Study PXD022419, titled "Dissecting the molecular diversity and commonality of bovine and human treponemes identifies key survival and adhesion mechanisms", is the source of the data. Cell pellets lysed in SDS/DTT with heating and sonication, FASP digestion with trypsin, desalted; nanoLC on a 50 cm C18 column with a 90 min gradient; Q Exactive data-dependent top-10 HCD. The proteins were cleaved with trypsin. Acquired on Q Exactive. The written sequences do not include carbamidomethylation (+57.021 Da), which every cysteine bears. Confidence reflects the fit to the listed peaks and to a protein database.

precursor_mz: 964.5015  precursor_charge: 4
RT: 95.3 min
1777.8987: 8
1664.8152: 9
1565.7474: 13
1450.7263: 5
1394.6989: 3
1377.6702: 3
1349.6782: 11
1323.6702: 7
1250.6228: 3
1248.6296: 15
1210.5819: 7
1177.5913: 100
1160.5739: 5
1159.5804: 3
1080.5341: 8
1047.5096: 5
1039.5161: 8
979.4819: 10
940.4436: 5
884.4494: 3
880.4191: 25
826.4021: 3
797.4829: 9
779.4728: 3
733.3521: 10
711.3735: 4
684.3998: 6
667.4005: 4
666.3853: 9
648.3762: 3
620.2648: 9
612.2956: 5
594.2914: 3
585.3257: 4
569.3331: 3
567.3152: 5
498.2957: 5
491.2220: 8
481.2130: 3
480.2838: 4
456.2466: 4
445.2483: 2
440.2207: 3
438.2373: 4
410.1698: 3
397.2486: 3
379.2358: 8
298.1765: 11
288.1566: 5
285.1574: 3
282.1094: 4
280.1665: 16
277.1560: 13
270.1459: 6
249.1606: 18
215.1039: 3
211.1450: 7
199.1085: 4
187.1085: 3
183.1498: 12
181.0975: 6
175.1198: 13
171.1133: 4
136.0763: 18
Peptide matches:
* IYYTAVDNVGNLAPISVTSVIVDTTAPTVFIENSDR | very strong, 99%
Modifications: none
Chemical formula: C172H272N42O58
Precursor error: +3.7 ppm
Matched intensity: 83%
Cleavages seen: 23 of 35
Protein match: Cadherin domain-containing protein (HMPREF9195_00103, A0AA87THL0)
Neutral mass: 3853.977 Da
Labelled peaks: 136.0763 = imm. Y; 171.1133 = int. AV; 175.1198 = y1; 181.0975 = int. PT-H2O; 183.1498 = int. PI-CO; 187.1085 = int. SV; 199.1085 = int. PT; 211.1450 = int. PI; 215.1039 = int. VD; 249.1606 = a2; 270.1459 = int. TAP; 277.1560 = b2; 280.1665 = int. PIS-H2O; 285.1574 = int. GNL; 288.1566 = int. SVT; 298.1765 = int. PIS; 397.2486 = int. PISV; 440.2207 = b3; 445.2483 = int. PTVF; 491.2220 = y4; 498.2957 = int. PISVT; 585.3257 = int. PISVTS; 594.2914 = b5-H2O; 620.2648 = y5; 711.3735 = b6; 733.3521 = y6; 826.4021 = b7; 880.4191 = y7; 940.4436 = b8; 979.4819 = y8; 1039.5161 = b9; 1080.5341 = y9; 1159.5804 = y10-H2O; 1160.5739 = y10-NH3; 1177.5913 = y10; 1210.5819 = b11; 1248.6296 = y11; 1323.6702 = b12; 1349.6782 = y12; 1377.6702 = b13-NH3; 1394.6989 = b13; 1450.7263 = y13; 1565.7474 = y14; 1664.8152 = y15; 1777.8987 = y16